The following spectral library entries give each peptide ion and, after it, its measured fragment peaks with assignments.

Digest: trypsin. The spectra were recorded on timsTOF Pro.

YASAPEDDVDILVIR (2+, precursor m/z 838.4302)
235.105 27 b2
304.128 70 b3-H2O
322.139 73 b3
342.128 12 int(PED)
347.170 16
365.181 12 a4
375.165 49 b4-H2O
387.271 26 y3
393.176 18 b4
457.155 18 int(PEDD)
500.354 34 y4
556.225 16 int(PEDDV)
613.438 52 y5
728.465 79 y6
784.332 11
827.533 47 y7
942.561 46 y8
1057.586 79 y9
1186.633 38 y10
1265.674 46 y11-H2O
1283.683 999 y11
1354.717 131 y12
1423.740 19 y13-H2O
1441.752 24 y13
1441.759 21
1657.837 20
1675.853 68 precursor
Estimated probability: 0.99

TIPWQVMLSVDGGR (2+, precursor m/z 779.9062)
256.144 10 int(PW-CO)
284.136 40 int(PW)
287.144 13
404.186 22 y4
412.198 72 int(PWQ)
503.251 12 y5
511.264 57 int(PWQV)
512.247 11
590.289 71 y6
593.295 11
616.302 11
624.310 26 y11++
642.304 24 int(PWQVM)
663.833 26 y12-H2O++
670.817 13
674.339 25
703.371 78 y7
706.378 14
707.326 17
725.397 12 b6
747.358 12
755.388 34 int(PWQVML)
834.411 179 y8
834.443 25
868.073 10
870.425 42
933.479 135 y9
1003.442 12
1061.541 119 y10
1247.615 21 y11
1248.616 50
1265.065 14
1327.642 31 y12-NH3
1344.668 999 y12
1557.808 19
1561.711 17
2088.025 14
2339.154 20
Estimated probability: 0.99